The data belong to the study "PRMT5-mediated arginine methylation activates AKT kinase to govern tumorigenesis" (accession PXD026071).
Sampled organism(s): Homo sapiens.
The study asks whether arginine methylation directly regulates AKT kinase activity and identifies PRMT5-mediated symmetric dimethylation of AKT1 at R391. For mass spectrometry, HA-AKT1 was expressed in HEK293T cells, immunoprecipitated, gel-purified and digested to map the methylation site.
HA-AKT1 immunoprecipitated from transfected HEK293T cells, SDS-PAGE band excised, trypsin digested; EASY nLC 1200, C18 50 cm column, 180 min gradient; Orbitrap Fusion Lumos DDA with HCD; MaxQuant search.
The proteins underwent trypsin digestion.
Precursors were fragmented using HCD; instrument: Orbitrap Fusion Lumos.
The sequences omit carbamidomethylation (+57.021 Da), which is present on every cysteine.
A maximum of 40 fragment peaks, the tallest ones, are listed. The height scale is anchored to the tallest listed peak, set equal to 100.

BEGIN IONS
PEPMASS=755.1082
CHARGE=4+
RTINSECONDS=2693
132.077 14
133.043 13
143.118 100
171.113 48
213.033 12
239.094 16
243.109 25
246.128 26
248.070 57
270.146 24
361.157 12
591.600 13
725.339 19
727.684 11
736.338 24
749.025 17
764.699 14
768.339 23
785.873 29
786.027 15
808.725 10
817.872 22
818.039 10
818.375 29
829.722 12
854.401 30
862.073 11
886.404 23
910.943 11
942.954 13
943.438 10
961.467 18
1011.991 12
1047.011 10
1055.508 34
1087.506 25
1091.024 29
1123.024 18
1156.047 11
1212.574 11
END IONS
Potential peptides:
- AVSCLNQASTTLHVNCSHCKRPM[+15.9949]SSR 0.90
PTMs: oxidation on M23
Formula: C119H201N43O41S4
Theoretical neutral mass: 3016.3848 Da
Intensity explained: 62%
Protein: GATOR2 complex protein WDR24 (WDR24, Q96S15)
Residues: 704-729
Residues whose order the peaks leave open: A1-V2, S3-L5, N6-Q7, S9-T11, N15-R26
Fragment matches: imm. C(cam) = 133.043, a2 = 143.118, b2 = 171.113, internal SCL = 361.157, y18^3+ = 725.339, y12-CH4SO^2+ = 736.338, y19^3+ = 749.025, y12^2+ = 768.339, y13-CH4SO^2+ = 785.873, y13^2+ = 817.872, y13^2+ iso1 = 818.375, y21^3+ = 829.722, y14-CH4SO^2+ = 854.401, y14^2+ = 886.404, y15-CH4SO^2+ = 910.943, y15^2+ = 942.954, y18-CH4SO^2+ = 1055.508, y18^2+ = 1087.506, y19-CH4SO^2+ = 1091.024, y19^2+ = 1123.024